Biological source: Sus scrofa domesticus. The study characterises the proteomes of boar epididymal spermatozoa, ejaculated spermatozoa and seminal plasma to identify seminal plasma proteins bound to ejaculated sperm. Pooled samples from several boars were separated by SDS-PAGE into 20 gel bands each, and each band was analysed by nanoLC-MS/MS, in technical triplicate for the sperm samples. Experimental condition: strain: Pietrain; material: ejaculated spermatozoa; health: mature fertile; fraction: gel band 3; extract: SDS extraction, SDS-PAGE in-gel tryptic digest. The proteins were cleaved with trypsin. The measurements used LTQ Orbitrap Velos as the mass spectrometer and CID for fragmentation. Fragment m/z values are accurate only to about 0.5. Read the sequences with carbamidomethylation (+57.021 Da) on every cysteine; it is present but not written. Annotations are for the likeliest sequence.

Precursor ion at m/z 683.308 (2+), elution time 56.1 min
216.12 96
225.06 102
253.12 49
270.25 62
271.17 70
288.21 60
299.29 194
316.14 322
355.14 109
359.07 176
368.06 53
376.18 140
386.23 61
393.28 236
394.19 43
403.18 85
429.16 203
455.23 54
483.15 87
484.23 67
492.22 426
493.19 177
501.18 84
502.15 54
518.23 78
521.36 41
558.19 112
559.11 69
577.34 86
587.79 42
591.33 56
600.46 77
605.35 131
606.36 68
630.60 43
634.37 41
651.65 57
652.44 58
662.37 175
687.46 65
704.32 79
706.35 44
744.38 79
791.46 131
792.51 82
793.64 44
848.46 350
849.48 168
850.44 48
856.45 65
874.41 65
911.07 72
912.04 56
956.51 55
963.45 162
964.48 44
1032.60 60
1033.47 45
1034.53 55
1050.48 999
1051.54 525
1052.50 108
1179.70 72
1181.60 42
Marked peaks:
y2 +W(diox)R 393.28
y3 +V 492.22
y4 +L 605.35
y5 +G 662.37
y6 +E 791.46
y7 +G 848.46
y8 +D 963.45
y9 +S 1050.48
b2 +WE 316.14
b3 +S 403.18
b4 +D 518.23
b6 +GE 704.32
b8 +GL 874.41
y2-NH3 376.18
b4-NH3 501.18
b8-H2O 856.45
a2 288.21
y2 iso1 394.19
y3 iso1 493.19
y4 iso1 606.36
y6 iso1 792.51
y7 iso1 849.48
y8 iso1 964.48
y9 iso1 1051.54
Call: WESDGEGLVW(diox)R, 90%
PTMs: dioxidation on W10 | Calculated mass: 1364.5997 Da | Intensity explained: 61% | Bonds covered: 8 of 10 | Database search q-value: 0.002 | Precursor neutral mass: 1364.601 Da